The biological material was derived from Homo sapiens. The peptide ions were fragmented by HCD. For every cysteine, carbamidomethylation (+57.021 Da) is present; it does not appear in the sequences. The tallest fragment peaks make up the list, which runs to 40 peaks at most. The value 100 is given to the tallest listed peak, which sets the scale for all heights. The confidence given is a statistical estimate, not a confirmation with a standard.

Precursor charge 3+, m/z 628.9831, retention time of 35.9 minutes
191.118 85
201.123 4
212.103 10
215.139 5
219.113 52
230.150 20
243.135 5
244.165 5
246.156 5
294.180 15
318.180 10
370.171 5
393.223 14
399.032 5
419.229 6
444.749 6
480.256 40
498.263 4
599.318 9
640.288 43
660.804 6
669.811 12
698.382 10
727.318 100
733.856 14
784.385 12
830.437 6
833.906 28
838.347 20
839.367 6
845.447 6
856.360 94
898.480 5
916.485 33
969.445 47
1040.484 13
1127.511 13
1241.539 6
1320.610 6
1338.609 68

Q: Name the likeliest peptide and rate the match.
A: AFVTKPNSALESCSFAR
Certainty: 0.99

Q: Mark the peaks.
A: 191.12 -> a2 | 201.12 -> int VT | 212.10 -> int PN | 215.14 -> int LE-CO | 219.11 -> b2 | 230.15 -> int TK | 243.14 -> int LE | 246.16 -> y2 | 318.18 -> b3 | 370.17 -> int PNSA | 393.22 -> y3 | 419.23 -> b4 | 480.26 -> y4 | 640.29 -> y5 | 660.80 -> y12-H2O^2+ | 669.81 -> y12^2+ | 727.32 -> y6 | 733.86 -> y13^2+ | 784.39 -> y14^2+ | 833.91 -> y15^2+ | 838.35 -> y7-H2O | 845.45 -> b8 | 856.36 -> y7 | 898.48 -> b9-H2O | 916.49 -> b9 | 969.45 -> y8 | 1040.48 -> y9 | 1127.51 -> y10 | 1320.61 -> y12-H2O | 1338.61 -> y12

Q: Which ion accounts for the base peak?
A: At m/z 727.318: y6, corresponding to the last 6 residues (SCSFAR), charge 1+.

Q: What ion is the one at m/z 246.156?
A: The signal at m/z 246.156 corresponds to y2, namely the last 2 residues (AR), charge 1+.

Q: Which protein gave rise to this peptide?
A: Ran GTPase-activating protein 1 (RANGAP1, P46060), residues 561 to 577.